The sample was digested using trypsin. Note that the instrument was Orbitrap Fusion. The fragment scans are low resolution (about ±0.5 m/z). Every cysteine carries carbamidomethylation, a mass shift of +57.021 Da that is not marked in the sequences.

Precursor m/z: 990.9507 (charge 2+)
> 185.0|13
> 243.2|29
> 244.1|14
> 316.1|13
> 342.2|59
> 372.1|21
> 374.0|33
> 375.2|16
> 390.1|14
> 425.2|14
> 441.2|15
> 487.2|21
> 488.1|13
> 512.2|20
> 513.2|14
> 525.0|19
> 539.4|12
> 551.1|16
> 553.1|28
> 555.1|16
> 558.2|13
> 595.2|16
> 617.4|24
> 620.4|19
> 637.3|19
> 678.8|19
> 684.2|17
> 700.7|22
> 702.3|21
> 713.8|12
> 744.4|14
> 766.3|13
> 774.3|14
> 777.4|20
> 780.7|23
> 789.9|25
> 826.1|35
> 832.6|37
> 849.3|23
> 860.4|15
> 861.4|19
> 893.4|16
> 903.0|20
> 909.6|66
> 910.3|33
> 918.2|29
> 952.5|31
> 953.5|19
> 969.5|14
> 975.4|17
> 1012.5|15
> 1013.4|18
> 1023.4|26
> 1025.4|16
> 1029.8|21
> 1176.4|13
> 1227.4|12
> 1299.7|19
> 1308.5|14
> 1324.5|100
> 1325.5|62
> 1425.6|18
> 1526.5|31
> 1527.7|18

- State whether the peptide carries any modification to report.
  The answer is no.

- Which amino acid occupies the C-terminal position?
  The residue is arginine (R).

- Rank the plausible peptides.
  * LEVLTTPCDGEESNFNR 99%

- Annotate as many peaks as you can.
  243.2: b2
342.2: b3
620.4: y5-NH3
637.3: y5
766.3: y6
952.5: y8
953.5: y8+i
1227.4: y10
1324.5: y11
1325.5: y11+i
1425.6: y12
1526.5: y13

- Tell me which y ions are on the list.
  y5, y6, y8, y10, y11, y12 and y13.

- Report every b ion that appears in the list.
  b2 and b3.